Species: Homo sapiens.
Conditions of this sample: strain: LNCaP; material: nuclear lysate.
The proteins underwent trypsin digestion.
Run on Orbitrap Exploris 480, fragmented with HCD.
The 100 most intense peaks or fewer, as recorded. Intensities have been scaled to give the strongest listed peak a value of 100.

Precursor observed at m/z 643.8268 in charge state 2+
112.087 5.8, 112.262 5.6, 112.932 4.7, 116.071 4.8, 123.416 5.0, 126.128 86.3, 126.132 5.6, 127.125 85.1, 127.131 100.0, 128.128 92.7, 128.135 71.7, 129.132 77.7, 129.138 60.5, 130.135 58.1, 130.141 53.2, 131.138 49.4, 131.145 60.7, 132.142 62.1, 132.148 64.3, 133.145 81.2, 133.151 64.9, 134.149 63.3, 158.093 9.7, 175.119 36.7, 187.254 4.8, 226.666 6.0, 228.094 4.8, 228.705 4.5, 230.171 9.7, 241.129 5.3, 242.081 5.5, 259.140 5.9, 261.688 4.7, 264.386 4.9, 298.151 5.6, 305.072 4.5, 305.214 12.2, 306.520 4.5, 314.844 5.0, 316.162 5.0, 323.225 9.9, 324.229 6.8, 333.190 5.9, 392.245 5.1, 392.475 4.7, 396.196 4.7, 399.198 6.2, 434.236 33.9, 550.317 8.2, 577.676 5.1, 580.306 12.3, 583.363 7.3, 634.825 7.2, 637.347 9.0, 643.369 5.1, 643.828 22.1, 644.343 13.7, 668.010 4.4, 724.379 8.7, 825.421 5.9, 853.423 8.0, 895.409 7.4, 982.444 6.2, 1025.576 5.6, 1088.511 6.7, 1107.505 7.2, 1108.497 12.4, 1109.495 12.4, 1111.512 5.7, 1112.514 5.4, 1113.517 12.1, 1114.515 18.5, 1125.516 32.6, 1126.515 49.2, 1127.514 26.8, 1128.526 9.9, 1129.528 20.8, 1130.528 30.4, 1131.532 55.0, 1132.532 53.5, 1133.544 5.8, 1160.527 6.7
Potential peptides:
* [TMTpro]-SSASSETGTR - 0.99
Modified residues: a TMTpro tag on the N-terminus; Monoisotopic mass: 1285.6435 Da; Cleavages seen: 7 of 9; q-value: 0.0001; Species: Homo sapiens; Precursor neutral mass: 1285.639 Da
Assignments: imm. R-NH3 (112.087), tag reporter (126.128), tag reporter (126.132), tag reporter (127.125), tag reporter (127.131), tag reporter (128.128), tag reporter (128.135), tag reporter (129.132), tag reporter (129.138), tag reporter (130.135), tag reporter (130.141), tag reporter (131.138), tag reporter (131.145), tag reporter (132.142), tag reporter (132.148), tag reporter (133.145), tag reporter (133.151), tag reporter (134.149), y1-NH3 (158.093), y1 (175.119), y2-NH3 (259.140), intact tag (305.214), y3-NH3 (316.162), y3 (333.190), b1 (392.245), y4 (434.236), b3 (550.317), precursor-H2O++ (634.825), b4 (637.347), precursor++ (643.828), b5 (724.379), b6 (853.423), y9 (895.409)